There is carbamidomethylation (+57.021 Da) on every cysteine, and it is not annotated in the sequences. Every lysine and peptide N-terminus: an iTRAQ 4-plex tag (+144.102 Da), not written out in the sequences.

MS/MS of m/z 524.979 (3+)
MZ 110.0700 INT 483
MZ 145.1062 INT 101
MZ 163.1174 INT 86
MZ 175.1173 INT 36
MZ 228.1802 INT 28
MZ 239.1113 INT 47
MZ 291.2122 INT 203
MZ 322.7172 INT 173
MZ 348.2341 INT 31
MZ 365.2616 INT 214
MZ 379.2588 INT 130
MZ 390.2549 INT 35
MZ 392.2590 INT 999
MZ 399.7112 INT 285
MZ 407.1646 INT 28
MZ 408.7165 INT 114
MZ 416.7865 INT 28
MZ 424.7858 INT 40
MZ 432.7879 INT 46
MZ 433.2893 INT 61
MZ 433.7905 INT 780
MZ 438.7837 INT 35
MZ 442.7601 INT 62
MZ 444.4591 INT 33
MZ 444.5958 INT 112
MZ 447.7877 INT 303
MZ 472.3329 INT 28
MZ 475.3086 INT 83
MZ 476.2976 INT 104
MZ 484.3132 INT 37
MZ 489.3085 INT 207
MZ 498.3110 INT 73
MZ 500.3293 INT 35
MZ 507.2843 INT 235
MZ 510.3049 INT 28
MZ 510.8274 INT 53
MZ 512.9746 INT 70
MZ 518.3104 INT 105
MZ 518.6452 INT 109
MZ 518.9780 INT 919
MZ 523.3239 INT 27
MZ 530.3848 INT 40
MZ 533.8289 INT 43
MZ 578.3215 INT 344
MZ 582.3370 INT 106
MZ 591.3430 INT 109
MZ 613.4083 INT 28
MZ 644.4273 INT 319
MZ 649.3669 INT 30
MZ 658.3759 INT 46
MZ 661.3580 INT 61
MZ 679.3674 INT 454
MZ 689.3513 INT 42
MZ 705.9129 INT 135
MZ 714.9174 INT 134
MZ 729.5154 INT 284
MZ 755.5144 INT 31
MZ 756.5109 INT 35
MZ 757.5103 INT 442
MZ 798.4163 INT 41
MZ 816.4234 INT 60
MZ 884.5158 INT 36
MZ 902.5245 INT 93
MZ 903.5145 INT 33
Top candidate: IKGGIHTADTK, probability 0.90
Modifications: only the fixed ones; Molecular formula: C61[13C]9H121N18[15N]3O19; Monoisotopic mass: 1571.9361 Da; Share of listed intensity explained: 70%; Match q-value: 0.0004; Source protein: RNA 3'-terminal phosphate cyclase (RTCA, O00442); Protein's organism: Homo sapiens
Explained peaks:
imm(H)	110.0700
tag ion	145.1062
int(HT)	239.1113
y1+	291.2122
b4++	322.7172
b5++	379.2588
y2+	392.2590
y6-H2O++	399.7112
y6++	408.7165
b6-H2O++	438.7837
b6++	447.7877
b7-H2O++	489.3085
b7++	498.3110
int(KGGI)	500.3293
y3+	507.2843
prec-H2O+++	518.9780
b2+	530.3848
b8++	533.8289
y4+	578.3215
b9-H2O++	582.3370
b9++	591.3430
b4+	644.4273
y10-H2O++	649.3669
y10++	658.3759
y5-H2O+	661.3580
y5+	679.3674
a5+	729.5154
b5+	757.5103
y6-H2O+	798.4163
y6+	816.4234

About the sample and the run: Organism(s): Homo sapiens. The enzyme used for digestion was trypsin. Instrument used: LTQ Orbitrap Velos.